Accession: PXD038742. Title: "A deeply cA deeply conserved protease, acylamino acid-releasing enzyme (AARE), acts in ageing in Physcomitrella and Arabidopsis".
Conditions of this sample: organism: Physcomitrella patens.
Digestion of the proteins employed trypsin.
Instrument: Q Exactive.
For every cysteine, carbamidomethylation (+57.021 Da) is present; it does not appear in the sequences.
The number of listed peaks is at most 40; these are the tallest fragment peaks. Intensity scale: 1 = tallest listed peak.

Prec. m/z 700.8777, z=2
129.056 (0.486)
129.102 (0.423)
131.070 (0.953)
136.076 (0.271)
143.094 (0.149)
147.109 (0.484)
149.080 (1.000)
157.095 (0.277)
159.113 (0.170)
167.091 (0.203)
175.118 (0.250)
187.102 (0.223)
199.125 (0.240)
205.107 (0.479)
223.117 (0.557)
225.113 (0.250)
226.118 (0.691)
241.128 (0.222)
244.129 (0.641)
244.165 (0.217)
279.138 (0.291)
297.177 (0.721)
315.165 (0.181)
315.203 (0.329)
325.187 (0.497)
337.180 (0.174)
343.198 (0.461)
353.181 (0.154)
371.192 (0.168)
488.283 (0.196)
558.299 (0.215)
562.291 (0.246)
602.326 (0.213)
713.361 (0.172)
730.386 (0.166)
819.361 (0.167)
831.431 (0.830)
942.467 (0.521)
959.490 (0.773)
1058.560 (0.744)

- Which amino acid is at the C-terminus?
  Lysine, i.e. K.

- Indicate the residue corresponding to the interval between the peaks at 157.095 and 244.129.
  They sit 87.034 apart, and that matches serine (S) (residue mass 87.032).

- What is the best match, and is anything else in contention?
  1. VGSVVQTQNGNAVK (99%)

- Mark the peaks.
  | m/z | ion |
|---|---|
| 129.10 | a2 |
| 157.10 | b2 |
| 226.12 | b3-H2O |
| 244.13 | b3 |
| 315.20 | a4 |
| 325.19 | b4-H2O |
| 343.20 | b4 |
| 488.28 | y5 |
| 602.33 | y6 |
| 713.36 | y7-NH3 |
| 730.39 | y7 |
| 831.43 | y8 |
| 942.47 | y9-NH3 |
| 959.49 | y9 |
| 1058.56 | y10 |